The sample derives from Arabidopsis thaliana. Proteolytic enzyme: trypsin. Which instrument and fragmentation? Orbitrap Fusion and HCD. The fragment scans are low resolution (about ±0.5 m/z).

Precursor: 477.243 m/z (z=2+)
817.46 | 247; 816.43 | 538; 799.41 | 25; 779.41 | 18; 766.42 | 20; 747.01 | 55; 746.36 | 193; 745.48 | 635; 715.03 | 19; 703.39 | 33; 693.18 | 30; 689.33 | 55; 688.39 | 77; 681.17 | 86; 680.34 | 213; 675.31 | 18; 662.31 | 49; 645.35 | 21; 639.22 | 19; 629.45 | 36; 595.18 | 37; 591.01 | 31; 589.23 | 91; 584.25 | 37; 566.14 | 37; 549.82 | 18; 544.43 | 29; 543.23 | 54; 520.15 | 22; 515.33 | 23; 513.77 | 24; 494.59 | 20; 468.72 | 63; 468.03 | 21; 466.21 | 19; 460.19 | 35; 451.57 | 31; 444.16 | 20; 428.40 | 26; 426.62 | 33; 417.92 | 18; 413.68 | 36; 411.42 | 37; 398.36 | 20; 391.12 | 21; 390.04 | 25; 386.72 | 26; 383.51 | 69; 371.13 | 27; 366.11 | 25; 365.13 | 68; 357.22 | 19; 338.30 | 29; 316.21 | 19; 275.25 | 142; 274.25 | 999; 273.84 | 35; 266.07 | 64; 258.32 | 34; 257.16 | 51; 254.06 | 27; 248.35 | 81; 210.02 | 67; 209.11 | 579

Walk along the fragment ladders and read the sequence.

The 2+ precursor ion, m/z 477.243, has neutral mass 952.471 Da.

From a start of water plus a proton (19.018), the y ions read from the C-terminal end:
y2 274.25: +255.23 = a gap that may be R + V (this step gives no order)
y? 460.19: +185.94 = a gap that may be W, or A + D, or E + G, or S + V (this step gives no order)
y? 589.23: +129.04 = E
y? 688.39: +99.16 = V
y? 745.48: +57.09 = G
y? 816.43: +70.95 = A
From the end of the y ladder to the whole peptide (MH+): 137.05 = H

Reading from the N-terminal end, the b series starts at a proton (1.007):
b2 209.11: +208.10 = a gap that may be A + H (this step gives no order)
b3 266.07: +56.96 = G
b4 365.13: +99.06 = V
b? 680.34: +315.21 = a gap that may be E + W (this step gives no order)
b? 779.41: +99.07 = V
Beyond the last b ion, up to the whole peptide (MH+, less water): 156.06 = R

What the steps support is HAGVE[185.94 Da]VR; they leave the rest open.

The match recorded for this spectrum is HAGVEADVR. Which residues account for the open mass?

AD weighs 186.064, for the gap of 185.94.
The peptide's calculated mass is 952.473 Da.

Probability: 99%
Ion assignments: 274.25 = y2; 460.19 = y4; 589.23 = y5; 688.39 = y6; 745.48 = y7; 816.43 = y8; 209.11 = b2; 266.07 = b3; 365.13 = b4; 680.34 = b7; 779.41 = b8; 257.16 = y2-NH3; 799.41 = y8-NH3; 662.31 = b7-H2O; 681.17 = b7 13C; 746.36 = y7 13C; 817.46 = y8 13C